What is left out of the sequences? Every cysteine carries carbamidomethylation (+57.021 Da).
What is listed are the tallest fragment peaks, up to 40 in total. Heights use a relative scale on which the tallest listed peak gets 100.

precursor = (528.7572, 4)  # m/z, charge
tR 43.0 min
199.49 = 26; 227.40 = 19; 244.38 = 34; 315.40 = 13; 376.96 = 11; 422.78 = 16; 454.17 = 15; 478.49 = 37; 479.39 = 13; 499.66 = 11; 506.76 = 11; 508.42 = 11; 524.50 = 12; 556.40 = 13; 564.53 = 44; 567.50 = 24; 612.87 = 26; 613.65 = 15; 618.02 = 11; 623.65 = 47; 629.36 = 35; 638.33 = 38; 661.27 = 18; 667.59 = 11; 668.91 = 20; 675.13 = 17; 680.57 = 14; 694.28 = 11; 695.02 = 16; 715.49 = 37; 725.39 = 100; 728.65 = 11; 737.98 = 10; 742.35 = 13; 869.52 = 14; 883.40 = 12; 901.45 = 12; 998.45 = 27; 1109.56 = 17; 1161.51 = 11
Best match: ILEADKRGEDPYSCYAPK
Est. probability: 0.99
PTMs: only the fixed ones
Chemical formula: C92H142N24O31S
Precursor mass error: +0.2 ppm
Share of listed intensity explained: 45%
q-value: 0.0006
Protein: Cytochrome c oxidase subunit 5B, mitochondrial (COX5B, A0ABM5G0W0)
Position in protein: 51-68
Precursor neutral mass: 2111.000 Da
Residues whose order the peaks leave open: E3-E9, P17-K18
Marked peaks:
y6: 725.39
b10^2: 564.53
y5: 638.33
y4: 478.49
y2: 244.38
a2: 199.49
b11^2: 612.87
b2: 227.40
y3: 315.40
y4 M+1: 479.39
b9^2: 506.76
b10^3: 376.96
b13^2: 737.98

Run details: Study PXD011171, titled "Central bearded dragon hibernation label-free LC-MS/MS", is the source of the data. The sample derives from Pogona vitticeps. The digest was prepared with trypsin. Mass spectrometer: Orbitrap Fusion Lumos. Fragments were measured at unit resolution, so match them within 0.5 m/z.